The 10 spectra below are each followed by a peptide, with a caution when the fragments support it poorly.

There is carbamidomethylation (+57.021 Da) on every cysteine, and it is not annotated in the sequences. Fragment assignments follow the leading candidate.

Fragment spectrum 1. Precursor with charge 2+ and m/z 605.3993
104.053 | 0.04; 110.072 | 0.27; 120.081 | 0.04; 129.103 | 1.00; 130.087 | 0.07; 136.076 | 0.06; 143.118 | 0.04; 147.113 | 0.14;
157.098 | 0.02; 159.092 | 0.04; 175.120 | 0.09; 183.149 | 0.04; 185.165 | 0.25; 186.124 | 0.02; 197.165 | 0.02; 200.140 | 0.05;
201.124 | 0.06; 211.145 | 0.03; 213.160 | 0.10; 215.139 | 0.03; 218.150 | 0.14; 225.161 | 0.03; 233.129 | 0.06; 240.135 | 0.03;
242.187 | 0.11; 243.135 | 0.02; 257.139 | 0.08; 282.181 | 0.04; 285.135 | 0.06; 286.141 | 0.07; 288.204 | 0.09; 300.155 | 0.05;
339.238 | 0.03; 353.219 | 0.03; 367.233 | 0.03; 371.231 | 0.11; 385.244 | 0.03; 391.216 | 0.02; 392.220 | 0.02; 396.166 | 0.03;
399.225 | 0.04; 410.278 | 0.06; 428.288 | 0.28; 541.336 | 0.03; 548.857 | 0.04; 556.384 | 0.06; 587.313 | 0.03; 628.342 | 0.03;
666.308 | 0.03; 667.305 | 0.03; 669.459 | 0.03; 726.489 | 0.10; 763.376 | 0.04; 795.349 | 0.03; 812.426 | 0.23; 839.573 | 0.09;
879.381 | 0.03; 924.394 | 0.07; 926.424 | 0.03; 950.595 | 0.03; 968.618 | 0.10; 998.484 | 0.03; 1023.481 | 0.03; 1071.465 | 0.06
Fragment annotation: y1-18 129.103; y1-17 130.087; y1 147.113; y2-18 200.140; y2-17 201.124; y2 218.150; b2-17 225.161; b2 242.187; PIA internal 282.181; ELG internal 300.155; IKP internal 339.238; b3-18 353.219; b3 371.231; y4-18 410.278; y4 428.288; b5 541.336; y10^2 548.857; y5 556.384; y7 726.489; y8 839.573; y9 968.618
Sequence: LKELGIKPIAK, probability 0.99
Elemental formula: C57H104N14O14
Protein's organism: Neurospora crassa

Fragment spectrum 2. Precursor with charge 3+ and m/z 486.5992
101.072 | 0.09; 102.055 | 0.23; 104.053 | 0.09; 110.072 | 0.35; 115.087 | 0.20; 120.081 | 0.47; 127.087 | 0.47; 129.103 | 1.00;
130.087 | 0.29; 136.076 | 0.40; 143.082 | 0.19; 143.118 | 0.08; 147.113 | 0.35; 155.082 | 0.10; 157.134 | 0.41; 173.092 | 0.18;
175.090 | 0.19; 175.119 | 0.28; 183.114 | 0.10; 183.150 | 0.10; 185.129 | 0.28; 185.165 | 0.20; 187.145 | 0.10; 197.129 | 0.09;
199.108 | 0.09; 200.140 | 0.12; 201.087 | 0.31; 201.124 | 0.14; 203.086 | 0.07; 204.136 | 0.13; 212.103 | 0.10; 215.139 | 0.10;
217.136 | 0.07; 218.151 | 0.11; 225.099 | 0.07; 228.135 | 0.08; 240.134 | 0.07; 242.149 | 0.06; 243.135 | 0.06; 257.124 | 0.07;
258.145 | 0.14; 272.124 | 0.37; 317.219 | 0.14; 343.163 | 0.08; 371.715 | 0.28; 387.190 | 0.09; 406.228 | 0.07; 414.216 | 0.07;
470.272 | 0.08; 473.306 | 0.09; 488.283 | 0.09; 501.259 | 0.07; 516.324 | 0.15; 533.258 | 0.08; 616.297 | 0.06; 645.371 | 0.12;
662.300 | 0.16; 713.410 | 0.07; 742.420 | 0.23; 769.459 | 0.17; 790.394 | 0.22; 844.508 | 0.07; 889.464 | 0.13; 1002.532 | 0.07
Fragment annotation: immonium Q 101.072; immonium E 102.055; y1-18 129.103; y1-17 130.087; y1 147.113; a2 157.134; b2 185.129; y2-18 258.145; AAE internal 272.124; AAEA internal 343.163; y3-18 387.190; y4 533.258; y5 662.300; y6 790.394; y7 889.464
Sequence: LAAEALVKEQEEK, probability 0.99
Elemental formula: C63H108N16O23
Protein's organism: Neurospora crassa

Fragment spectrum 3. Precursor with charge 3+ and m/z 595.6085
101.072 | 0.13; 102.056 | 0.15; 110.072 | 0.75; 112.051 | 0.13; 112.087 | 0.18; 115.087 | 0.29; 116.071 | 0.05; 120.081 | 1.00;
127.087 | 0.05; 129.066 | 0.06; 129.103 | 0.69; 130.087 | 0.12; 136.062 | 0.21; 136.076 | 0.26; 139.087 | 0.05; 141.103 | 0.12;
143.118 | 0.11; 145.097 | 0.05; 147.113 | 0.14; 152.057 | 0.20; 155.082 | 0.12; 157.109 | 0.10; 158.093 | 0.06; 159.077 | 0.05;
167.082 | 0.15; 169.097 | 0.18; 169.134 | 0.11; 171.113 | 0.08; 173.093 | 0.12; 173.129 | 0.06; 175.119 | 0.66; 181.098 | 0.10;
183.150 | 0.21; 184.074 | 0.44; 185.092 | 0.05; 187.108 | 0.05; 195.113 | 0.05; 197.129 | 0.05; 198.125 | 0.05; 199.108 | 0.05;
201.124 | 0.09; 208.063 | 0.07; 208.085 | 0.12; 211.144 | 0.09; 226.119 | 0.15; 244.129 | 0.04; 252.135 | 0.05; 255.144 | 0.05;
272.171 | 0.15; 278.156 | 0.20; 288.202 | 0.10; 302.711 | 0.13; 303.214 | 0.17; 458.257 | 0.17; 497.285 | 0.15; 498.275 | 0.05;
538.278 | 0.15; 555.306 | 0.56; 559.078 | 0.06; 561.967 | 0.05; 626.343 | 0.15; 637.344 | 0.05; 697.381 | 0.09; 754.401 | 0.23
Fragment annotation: immonium E 102.056; immonium R-17 112.087; immonium F 120.081; y1-18 157.109; y1-17 158.093; y1 175.119; y4^2 278.156; y3 458.257; y4-17 538.278; y4 555.306; y5 626.343; y6 697.381; y7 754.401
Sequence: RKSTDFS[Phospho]EGAAPPWR, probability 0.50; RKS[Phospho]TDFSEGAAPPWR, probability 0.25; RKST[Phospho]DFSEGAAPPWR, probability 0.15
Protein's organism: Neurospora crassa

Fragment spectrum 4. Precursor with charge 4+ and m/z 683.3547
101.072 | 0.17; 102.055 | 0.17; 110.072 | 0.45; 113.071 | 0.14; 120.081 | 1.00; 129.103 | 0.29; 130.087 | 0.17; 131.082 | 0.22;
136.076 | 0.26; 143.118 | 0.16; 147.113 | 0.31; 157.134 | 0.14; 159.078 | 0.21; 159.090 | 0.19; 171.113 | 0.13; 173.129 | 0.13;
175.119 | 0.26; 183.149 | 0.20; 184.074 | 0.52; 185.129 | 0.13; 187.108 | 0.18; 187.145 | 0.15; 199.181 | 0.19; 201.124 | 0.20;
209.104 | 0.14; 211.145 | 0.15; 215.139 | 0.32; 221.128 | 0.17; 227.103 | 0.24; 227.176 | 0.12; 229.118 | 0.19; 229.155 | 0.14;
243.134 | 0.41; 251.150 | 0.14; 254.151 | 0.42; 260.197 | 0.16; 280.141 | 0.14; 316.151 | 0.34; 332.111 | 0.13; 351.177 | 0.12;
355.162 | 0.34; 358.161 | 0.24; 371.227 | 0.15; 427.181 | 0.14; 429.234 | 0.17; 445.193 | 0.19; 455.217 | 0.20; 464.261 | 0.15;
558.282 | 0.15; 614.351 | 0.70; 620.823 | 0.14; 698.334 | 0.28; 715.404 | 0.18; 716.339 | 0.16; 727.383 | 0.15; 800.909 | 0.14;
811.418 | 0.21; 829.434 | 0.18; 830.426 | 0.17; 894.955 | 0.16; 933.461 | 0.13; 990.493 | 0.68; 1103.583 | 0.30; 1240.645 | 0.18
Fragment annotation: immonium Q 101.072; immonium E 102.055; immonium H 110.072; immonium F 120.081; y1-18 129.103; y1-17 130.087; a2 131.082; LG-28 internal 143.118; y1 147.113; b2 159.078; LG internal 171.113; LS-28 internal 173.129; TL-28 internal 187.145; LI-28 internal 199.181; LS internal 201.124; AH internal 209.104; TL internal 215.139; PE internal 227.103; LI internal 227.176; DL internal 229.118; LE internal 243.134; HL internal 251.150; b3-18 254.151; y2 260.197; AAH internal 280.141; SDL internal 316.151; ESD internal 332.111; AAAH internal 351.177; PEQ internal 355.162; y3-17 371.227; SDLI internal 429.234; LESD internal 445.193; y5 614.351; y11^2 620.823; b7-18 698.334; y6 715.404; b7 716.339; y14^2 727.383; y15^2 800.909; b8-18 811.418; b8 829.434; y17^2 894.955; y8 933.461; y9 990.493; y10 1103.583; y11 1240.645
Sequence: GTLESDLILSTFAAAHLGSMTPEQLK, probability 0.99
Elemental formula: C120H196N30O40S
Protein's organism: Neurospora crassa

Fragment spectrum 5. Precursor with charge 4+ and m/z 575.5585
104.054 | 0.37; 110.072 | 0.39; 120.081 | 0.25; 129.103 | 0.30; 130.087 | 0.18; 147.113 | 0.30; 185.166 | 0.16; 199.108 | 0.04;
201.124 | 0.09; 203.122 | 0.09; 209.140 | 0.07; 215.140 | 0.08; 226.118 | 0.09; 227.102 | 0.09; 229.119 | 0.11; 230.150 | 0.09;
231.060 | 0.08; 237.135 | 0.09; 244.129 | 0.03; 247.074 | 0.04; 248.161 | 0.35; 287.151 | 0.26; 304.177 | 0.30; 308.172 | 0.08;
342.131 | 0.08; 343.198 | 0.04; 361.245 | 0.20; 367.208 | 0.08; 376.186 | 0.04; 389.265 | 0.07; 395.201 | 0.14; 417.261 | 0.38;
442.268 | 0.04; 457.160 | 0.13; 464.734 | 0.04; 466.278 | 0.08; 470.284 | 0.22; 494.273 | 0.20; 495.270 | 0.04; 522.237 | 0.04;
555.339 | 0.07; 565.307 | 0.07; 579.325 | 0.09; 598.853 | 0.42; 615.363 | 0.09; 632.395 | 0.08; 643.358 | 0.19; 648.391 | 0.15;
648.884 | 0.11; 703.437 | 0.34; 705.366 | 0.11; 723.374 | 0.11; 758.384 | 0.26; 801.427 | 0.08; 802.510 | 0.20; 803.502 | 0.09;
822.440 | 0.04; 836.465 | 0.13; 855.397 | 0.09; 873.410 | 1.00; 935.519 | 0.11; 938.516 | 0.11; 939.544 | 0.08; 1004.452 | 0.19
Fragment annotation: immonium M 104.054; immonium H 110.072; immonium F 120.081; y1-18 129.103; y1-17 130.087; y1 147.113; PE-28 internal 199.108; HV-28 internal 209.140; LT internal 215.140; VSG-18 internal 226.118; PE internal 227.102; y2-18 230.150; DD internal 231.060; HV internal 237.135; VSG internal 244.129; DM internal 247.074; y2 248.161; b2-17 287.151; b2 304.177; GLH internal 308.172; PED internal 342.131; ASAI internal 343.198; y3 361.245; a3 389.265; SGLH internal 395.201; b3 417.261; PEDD internal 457.160; y9^2 470.284; y11^2 555.339; y12^2 598.853; a5 615.363; y6 632.395; b5 643.358; y13^2 648.391; y7 703.437; b6 758.384; y8 802.510; b7-18 855.397; b7 873.410; b8 1004.452
Sequence: FRLPEDDMVSGLHVASAILTK, probability 0.99
Elemental formula: C102H167N27O31S
Protein's organism: Neurospora crassa

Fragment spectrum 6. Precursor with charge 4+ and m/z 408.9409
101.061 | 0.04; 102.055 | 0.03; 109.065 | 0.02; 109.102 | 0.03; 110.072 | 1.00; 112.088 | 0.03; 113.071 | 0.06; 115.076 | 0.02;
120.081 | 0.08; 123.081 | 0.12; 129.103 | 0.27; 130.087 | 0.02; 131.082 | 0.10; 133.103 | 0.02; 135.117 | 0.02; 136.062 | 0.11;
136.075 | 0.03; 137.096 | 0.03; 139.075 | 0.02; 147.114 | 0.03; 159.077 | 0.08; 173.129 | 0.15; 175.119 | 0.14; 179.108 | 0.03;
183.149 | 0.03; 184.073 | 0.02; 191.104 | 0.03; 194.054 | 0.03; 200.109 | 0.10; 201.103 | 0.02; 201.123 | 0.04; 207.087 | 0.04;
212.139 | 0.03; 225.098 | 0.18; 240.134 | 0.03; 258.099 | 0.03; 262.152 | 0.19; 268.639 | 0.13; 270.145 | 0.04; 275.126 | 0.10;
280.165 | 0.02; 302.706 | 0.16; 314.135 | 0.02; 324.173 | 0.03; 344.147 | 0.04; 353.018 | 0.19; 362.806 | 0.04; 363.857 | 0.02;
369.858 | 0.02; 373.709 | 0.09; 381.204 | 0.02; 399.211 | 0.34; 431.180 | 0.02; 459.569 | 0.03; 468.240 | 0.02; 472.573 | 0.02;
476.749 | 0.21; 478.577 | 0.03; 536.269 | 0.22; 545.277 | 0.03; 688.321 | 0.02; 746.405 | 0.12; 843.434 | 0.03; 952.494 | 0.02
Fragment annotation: immonium H 110.072; immonium R-17 112.088; a2 131.082; b2 159.077; SL-28 internal 173.129; y1 175.119; y3-18^2 191.104; y3^2 200.109; SL internal 201.123; SH-18 internal 207.087; SH internal 225.098; y2 262.152; y4^2 268.639; HH internal 275.126; y6^2 373.709; y3-18 381.204; y3 399.211; y8-98^2 476.749; y4 536.269; y9-98^2 545.277; y6 746.405; y8-98 952.494
Sequence: TGSLSHHS[Phospho]PLHHSR, probability 0.98
Elemental formula: C65H102N25O23P
Protein's organism: Neurospora crassa

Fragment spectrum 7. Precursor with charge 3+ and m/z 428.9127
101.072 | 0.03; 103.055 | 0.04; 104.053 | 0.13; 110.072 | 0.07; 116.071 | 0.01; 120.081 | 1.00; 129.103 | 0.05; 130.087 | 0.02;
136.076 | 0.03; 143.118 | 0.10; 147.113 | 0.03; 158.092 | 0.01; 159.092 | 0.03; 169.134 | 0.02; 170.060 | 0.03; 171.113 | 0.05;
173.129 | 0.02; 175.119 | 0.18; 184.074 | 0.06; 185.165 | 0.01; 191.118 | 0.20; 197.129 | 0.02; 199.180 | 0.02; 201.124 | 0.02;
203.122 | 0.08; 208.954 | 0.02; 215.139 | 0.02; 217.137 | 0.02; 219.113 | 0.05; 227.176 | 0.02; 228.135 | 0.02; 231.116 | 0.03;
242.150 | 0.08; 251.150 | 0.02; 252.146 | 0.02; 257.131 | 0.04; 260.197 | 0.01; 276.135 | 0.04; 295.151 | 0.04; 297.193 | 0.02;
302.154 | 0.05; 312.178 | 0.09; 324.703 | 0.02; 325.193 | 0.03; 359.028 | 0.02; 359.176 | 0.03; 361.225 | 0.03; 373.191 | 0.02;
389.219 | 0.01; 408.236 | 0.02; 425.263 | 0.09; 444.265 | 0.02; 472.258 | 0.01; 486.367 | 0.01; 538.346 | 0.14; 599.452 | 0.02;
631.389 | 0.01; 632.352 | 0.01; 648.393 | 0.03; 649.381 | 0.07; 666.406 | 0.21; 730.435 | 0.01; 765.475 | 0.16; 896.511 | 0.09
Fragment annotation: immonium Q 101.072; immonium M 104.053; immonium H 110.072; immonium F 120.081; GL-28 internal 143.118; y1-17 158.092; GL internal 171.113; y1 175.119; a2 191.118; LL-28 internal 199.180; MV-28 internal 203.122; b2 219.113; LL internal 227.176; VQ internal 228.135; MV internal 231.116; QL internal 242.150; LH internal 251.150; b3 276.135; y2-17 295.151; GLM internal 302.154; y2 312.178; y5-17^2 325.193; MVQ internal 359.176; a4 361.225; AGLM internal 373.191; b4 389.219; y3-17 408.236; y3 425.263; LMVQ internal 472.258; y4 538.346; y5-17 649.381; y5 666.406; y6 765.475; y7 896.511
Sequence: FAGLMVQLLHR, probability 0.99
Elemental formula: C59H97N17O13S
Protein's organism: Neurospora crassa

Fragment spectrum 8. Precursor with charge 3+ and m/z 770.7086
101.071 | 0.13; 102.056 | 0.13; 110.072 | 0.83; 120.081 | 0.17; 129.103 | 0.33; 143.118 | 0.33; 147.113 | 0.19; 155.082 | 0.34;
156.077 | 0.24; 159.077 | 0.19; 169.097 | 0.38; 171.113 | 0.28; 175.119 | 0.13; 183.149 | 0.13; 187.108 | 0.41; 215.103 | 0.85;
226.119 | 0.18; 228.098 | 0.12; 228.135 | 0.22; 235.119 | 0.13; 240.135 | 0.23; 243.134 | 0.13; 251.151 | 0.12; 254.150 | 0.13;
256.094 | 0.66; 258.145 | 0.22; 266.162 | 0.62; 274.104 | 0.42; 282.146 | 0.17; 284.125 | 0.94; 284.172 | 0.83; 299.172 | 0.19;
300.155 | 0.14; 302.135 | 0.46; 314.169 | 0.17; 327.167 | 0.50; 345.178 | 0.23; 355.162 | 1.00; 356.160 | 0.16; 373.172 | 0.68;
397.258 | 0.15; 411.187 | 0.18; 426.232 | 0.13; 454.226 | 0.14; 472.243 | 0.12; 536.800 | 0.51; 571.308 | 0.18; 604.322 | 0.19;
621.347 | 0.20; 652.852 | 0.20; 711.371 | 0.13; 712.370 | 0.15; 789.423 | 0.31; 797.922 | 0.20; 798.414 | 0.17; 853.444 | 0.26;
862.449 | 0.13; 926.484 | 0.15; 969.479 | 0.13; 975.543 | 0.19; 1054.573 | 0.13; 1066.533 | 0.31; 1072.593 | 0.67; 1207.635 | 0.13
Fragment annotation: immonium Q 101.071; immonium E 102.056; immonium H 110.072; y1-18 129.103; AV-28 internal 143.118; y1 147.113; SA internal 159.077; AV internal 171.113; a2 187.108; b2 215.103; VQ internal 228.135; KE-18 internal 240.135; LE internal 243.134; HI internal 251.151; DSA-18 internal 256.094; KE internal 258.145; y2-18 266.162; DSA internal 274.104; GLE-18 internal 282.146; b3-18 284.125; y2 284.172; AVQ internal 299.172; GLE internal 300.155; b3 302.135; LEA internal 314.169; a4 345.178; b4-18 355.162; b4 373.172; y3 397.258; b5-18 454.226; b5 472.243; y9^2 536.800; y10-98^2 571.308; y5-17 604.322; y5 621.347; y17^2 969.479; y8 975.543; y9-18 1054.573; y9 1072.593
Sequence: VDSAVQGLEATS[Phospho]PPKESHIHK, probability 0.98
Elemental formula: C96H157N28O36P
Protein's organism: Neurospora crassa

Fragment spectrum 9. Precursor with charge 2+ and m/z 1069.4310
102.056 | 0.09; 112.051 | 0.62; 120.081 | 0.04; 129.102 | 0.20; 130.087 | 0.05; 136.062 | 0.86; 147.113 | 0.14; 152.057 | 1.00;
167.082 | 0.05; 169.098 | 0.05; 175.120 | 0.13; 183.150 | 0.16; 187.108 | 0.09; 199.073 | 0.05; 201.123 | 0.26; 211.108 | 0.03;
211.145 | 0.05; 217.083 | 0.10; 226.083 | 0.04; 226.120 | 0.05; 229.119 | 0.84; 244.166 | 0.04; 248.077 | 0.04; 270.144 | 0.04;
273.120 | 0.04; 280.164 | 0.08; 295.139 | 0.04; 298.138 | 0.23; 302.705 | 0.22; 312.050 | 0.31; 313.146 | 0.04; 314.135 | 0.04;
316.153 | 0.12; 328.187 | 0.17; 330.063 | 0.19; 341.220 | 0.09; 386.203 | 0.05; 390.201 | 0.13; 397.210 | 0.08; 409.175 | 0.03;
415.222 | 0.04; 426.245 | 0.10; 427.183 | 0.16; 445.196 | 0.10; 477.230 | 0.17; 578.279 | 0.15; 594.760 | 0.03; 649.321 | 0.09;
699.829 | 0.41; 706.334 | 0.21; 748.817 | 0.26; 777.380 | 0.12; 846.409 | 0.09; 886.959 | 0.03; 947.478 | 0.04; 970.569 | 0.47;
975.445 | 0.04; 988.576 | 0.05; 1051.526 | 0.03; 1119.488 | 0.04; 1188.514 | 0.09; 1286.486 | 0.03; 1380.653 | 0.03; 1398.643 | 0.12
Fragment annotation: immonium E 102.056; y1-18 129.102; y1-17 130.087; y1 147.113; a2 201.123; b2-18 211.108; b2 229.119; SEP internal 314.135; y3-17 316.153; b3 328.187; y4 390.201; b4-18 397.210; b4 415.222; EVSE internal 445.196; y5 477.230; y6 578.279; y7 649.321; y8 706.334; y16-98^2 748.817; y9 777.380; y10-98 846.409; y11-98 975.445; y13-98 1119.488; y14-98 1286.486
Sequence: VEVSEPLS[Phospho]GSES[Phospho]AGATSGGEK, probability 0.80; VEVSEPLS[Phospho]GS[Phospho]ESAGATSGGEK, probability 0.15
Protein's organism: Neurospora crassa

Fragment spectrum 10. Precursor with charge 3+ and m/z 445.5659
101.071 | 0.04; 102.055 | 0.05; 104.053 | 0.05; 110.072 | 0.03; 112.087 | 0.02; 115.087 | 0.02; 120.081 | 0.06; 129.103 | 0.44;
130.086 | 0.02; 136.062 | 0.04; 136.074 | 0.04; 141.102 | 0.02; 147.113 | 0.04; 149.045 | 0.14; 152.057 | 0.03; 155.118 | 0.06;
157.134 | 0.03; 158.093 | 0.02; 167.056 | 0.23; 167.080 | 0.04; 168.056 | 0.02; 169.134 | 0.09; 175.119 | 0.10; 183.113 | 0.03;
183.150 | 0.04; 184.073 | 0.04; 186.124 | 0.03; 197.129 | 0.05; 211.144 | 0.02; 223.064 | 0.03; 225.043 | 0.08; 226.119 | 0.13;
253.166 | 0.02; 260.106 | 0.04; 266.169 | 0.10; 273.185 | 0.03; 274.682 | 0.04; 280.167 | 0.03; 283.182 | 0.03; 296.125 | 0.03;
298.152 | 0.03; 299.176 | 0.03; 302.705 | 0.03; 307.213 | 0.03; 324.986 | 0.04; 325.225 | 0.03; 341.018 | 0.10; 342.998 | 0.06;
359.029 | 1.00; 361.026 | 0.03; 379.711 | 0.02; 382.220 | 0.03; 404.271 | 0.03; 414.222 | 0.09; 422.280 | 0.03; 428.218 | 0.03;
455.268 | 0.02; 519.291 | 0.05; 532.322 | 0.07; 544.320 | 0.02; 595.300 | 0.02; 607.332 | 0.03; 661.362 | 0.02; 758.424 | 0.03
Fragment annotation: immonium Q 101.071; immonium E 102.055; immonium R-17 112.087; y1-18 129.103; y1-17 130.086; y1 147.113; b2-17 183.113; b4-17^2 197.129; b3-17 280.167; y6^2 379.711; y7-98^2 414.222; y9-98^2 519.291; y4 532.322; y5 661.362; y6 758.424
Sequence: KAPLS[Phospho]PEQTRK, probability 0.90
Elemental formula: C54H96N17O20P
Protein's organism: Neurospora crassa

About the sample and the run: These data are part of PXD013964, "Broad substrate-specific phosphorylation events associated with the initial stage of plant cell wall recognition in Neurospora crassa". The sample was sourced from Neurospora crassa. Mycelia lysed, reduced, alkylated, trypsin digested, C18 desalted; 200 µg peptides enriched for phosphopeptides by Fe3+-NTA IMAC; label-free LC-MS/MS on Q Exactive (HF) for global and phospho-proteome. The protease used was trypsin.